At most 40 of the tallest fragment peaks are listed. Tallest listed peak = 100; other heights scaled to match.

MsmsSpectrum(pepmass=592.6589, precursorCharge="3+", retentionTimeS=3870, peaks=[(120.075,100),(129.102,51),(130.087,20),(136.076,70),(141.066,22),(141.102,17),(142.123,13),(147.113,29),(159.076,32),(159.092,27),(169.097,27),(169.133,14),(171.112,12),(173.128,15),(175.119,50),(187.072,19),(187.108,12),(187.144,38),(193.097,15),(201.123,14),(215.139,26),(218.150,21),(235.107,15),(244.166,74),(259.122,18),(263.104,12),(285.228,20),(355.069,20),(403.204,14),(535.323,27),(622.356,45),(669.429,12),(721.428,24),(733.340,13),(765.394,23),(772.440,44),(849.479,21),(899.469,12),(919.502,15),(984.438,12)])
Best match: LTPGSTLEGAGAVSGFLAK
Estimated probability: 90%
Other candidates: -
PTMs: none
Precursor mass error: +4.7 ppm
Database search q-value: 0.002
From protein: IPTL-CTERM protein sorting domain-containing protein (MELA_00855, A0A564ZIL9)
Taxon: Candidatus Methylomirabilis
Specificity: one end was not made by the enzyme
Peak annotations: y1-18 (129.10) | y1-17 (130.09) | y1 (147.11) | a2 (187.14) | y2-17 (201.12) | b2 (215.14) | y2 (218.15) | y5 (535.32) | y6 (622.36) | y7 (721.43) | y9 (849.48)

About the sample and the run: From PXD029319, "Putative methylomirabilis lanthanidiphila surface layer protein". Material from Candidatus Methylomirabilis lanthanidiphila was analysed. Conditions of this sample: material: enriched S-layer patches from bioreactor enrichment culture; medium: nitrite mineral medium with methane; extract: S-layer enrichment (SDS boiling, ultracentrifugation). The proteins underwent trypsin digestion. Analysis was carried out on Q Exactive.